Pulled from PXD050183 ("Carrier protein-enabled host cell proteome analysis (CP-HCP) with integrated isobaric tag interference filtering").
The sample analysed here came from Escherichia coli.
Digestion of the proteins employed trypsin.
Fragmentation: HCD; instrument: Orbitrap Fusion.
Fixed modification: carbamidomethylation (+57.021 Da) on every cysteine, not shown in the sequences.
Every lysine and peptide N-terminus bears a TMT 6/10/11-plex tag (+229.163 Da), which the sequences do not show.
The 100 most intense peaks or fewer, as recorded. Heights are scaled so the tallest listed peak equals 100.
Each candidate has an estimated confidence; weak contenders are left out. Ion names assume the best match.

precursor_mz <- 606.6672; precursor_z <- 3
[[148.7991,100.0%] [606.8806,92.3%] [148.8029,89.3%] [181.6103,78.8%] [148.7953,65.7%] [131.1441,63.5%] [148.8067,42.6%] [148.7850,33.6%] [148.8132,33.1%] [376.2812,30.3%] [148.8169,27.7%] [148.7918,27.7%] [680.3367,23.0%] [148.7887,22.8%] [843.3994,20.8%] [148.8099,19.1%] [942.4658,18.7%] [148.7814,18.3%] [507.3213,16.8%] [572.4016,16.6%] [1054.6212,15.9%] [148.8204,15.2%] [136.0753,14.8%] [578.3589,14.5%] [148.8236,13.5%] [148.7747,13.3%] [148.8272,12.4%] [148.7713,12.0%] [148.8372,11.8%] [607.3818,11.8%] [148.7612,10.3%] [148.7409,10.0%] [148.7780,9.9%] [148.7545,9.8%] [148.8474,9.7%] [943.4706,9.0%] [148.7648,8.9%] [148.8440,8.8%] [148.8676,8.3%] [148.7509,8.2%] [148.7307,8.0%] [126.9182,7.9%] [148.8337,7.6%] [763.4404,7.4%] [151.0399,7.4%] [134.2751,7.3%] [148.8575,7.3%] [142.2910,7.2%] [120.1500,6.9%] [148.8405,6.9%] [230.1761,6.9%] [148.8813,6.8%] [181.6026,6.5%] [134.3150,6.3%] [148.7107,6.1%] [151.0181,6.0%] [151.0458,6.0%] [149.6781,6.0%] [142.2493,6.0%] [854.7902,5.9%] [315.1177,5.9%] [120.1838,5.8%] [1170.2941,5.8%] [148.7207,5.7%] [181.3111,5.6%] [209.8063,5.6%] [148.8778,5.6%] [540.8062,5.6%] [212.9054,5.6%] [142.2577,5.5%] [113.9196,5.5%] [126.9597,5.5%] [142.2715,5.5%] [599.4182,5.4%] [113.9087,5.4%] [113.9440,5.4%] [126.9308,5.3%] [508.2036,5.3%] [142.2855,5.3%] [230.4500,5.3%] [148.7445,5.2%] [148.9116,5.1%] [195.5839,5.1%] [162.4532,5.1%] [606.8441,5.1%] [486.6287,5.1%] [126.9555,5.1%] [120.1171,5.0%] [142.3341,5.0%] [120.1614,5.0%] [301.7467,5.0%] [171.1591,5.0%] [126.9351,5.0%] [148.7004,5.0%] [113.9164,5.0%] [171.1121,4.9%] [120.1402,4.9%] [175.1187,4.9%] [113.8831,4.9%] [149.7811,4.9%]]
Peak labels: 376.2812: y1+ +K | 507.3213: y2+ +M | 578.3589: y3+ +A | 763.4404: y5+ +GQ | 680.3367: b4+ | 843.3994: b5+ +Y | 942.4658: b6+ +V | 136.0753: Y immonium | 131.1441: reporter | 943.4706: b6+ iso1
Sequences that fit:
  MMTSYVIGQAMK [90%]
Mods: only the fixed ones
Chemical formula: C74[13C]8H138N16[15N]2O21S3
Precursor error: +7.8 ppm
Matched intensity: 15%
Protein: D-alanyl-D-alanine carboxypeptidase DacA (dacA, P0AEB4)
Residues: 77-88
Residues whose order the peaks leave open: M1-S4, G8-Q9